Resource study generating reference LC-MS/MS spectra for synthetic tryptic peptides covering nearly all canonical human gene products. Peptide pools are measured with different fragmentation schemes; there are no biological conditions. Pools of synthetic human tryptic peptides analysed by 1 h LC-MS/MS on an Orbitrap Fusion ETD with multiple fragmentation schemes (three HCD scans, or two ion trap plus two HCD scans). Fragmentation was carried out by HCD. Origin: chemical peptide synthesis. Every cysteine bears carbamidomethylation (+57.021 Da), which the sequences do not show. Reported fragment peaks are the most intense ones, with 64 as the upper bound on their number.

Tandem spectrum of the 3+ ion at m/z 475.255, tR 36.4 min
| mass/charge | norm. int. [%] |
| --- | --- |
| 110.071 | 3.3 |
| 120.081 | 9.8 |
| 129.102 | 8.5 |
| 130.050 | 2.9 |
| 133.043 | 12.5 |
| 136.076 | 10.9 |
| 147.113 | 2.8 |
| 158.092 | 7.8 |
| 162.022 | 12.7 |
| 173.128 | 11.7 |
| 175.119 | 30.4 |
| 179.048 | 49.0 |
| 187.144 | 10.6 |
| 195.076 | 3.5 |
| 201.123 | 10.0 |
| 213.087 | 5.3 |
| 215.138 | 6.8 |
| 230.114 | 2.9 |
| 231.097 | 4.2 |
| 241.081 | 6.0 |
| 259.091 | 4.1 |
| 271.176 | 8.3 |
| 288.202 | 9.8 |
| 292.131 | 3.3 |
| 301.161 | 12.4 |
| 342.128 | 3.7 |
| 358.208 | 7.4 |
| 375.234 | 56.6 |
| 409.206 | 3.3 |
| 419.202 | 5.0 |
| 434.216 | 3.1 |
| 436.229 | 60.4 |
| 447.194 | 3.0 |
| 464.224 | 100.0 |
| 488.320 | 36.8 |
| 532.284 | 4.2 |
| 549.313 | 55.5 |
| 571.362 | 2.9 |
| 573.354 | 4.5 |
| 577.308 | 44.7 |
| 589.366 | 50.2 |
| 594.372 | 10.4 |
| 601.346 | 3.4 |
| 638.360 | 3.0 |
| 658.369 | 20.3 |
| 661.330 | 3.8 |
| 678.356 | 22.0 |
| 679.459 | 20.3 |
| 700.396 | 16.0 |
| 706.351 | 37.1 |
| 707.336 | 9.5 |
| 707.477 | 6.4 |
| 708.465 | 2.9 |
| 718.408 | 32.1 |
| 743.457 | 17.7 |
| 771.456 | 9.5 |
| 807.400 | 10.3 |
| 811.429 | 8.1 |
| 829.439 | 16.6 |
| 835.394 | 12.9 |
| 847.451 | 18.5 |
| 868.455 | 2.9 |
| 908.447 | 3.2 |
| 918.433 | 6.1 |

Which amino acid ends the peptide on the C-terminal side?
Arginine, symbol R.

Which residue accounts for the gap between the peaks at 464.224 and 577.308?
The gap comes to 113.084. The residue that fits is leucine or isoleucine (L/I), residue mass 113.084.

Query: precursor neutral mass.
1422.743 Da, where the mass equals 3 times (m/z − 1.00728).

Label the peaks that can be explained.
136.076	imm Y
158.092	y1-NH3
173.128	int LS-CO
175.119	y1
187.144	int TL-CO
201.123	int LS
213.087	int ET-H2O
215.138	int TL
231.097	int ET
241.081	int EE-H2O
259.091	int EE
271.176	y2-NH3
288.202	y2
301.161	b3
358.208	y3-NH3
375.234	y3
436.229	a4
447.194	b4-NH3
464.224	b4
488.320	y4
549.313	a5
577.308	b5
589.366	y5
678.356	a6
700.396	y6-H2O
706.351	b6
718.408	y6
807.400	a7
829.439	y7-H2O
835.394	b7
847.451	y7
918.433	b8-H2O

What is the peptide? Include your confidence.
RGSYIEETLSLR, probability 99%

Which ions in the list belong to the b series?
b3, b4, b5, b6 and b7.

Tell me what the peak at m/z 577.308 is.
m/z 577.308 = b5; the first 5 residues (RGSYI), charge 1+.